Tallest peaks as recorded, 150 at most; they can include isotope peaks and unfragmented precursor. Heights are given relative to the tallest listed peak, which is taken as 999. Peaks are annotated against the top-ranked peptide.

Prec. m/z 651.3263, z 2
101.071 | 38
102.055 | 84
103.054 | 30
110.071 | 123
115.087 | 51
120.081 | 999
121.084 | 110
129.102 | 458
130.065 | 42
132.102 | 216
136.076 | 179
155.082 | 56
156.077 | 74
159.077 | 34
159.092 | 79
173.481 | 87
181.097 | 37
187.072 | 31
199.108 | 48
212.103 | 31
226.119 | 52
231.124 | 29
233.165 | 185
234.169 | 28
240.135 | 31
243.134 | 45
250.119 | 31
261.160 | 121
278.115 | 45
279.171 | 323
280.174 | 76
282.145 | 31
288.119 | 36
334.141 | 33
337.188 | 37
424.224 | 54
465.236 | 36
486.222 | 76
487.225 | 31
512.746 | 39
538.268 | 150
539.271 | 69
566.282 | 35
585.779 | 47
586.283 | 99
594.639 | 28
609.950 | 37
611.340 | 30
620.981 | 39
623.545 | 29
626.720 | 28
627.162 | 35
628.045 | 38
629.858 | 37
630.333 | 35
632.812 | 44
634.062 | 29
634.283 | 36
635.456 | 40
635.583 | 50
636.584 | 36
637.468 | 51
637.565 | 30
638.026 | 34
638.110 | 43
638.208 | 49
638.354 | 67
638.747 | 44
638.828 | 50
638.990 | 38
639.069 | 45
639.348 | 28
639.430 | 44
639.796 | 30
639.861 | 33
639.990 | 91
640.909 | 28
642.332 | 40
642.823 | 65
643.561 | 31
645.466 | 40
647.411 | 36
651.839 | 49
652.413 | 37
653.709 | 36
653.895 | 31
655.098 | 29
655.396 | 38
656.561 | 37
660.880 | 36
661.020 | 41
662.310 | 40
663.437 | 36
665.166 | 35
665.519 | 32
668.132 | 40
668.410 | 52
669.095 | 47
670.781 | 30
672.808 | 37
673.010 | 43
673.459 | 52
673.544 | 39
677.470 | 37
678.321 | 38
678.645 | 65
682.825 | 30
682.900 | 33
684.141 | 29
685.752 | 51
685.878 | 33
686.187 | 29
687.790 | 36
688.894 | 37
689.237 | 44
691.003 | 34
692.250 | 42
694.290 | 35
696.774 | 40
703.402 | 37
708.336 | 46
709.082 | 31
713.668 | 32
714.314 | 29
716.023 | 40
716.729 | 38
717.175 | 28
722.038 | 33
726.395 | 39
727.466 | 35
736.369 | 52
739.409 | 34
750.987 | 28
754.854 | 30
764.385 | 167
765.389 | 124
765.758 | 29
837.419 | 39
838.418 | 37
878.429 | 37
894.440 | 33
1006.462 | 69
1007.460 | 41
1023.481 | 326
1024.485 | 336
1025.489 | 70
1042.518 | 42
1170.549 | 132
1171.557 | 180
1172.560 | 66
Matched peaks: 102.055 = imm. E, 120.081 = imm. F, 121.084 = imm. F isotope, 132.102 = y1+, 136.076 = imm. Y, 159.077 = int. TG, 181.097 = int. PT-H2O, 187.072 = int. GE, 199.108 = int. PT, 212.103 = int. NP, 233.165 = a2+, 234.169 = a2+ isotope, 250.119 = int. YN-CO, 261.160 = b2+, 278.115 = int. YN, 279.171 = y2+, 280.174 = y2+ isotope, 288.119 = int. TGE, 334.141 = int. GEF, 424.224 = b3+, 465.236 = y4+, 486.222 = int. PTTGE, 487.225 = int. PTTGE isotope, 538.268 = b4+, 539.271 = b4+ isotope, 566.282 = y5+, 736.369 = b6+, 764.385 = y7+, 765.389 = y7+ isotope, 837.419 = b7+, 838.418 = b7+ isotope, 878.429 = y8+, 894.440 = b8+, 1006.462 = b9-NH3+, 1007.460 = b9-NH3+ isotope, 1023.481 = b9+, 1024.485 = b9+ isotope, 1025.489 = b9+ 2nd isotope, 1170.549 = b10+, 1171.557 = b10+ isotope, 1172.560 = b10+ 2nd isotope
Proposed sequence: FIYNPTTGEFL
ID confidence: firm, 99%
Modifications: none | Formula: C63H88N12O18 | Monoisotopic mass: 1300.6340 Da | Intensity explained: 49% | Backbone bonds with an ion: 8 of 10 | Protein: Sodium/potassium-transporting ATPase subunit beta-3 (ATP1B3, P54709) | Residues: 19-29 | Taxon: Homo sapiens | Observed mass: 1300.638 Da | Residues whose order the peaks leave open: F1-I2, P5-T6

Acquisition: The origin of the sample is Homo sapiens. Peptides analyzed as is, no protease digest. MS instrument: Orbitrap Fusion | fragmentation: HCD.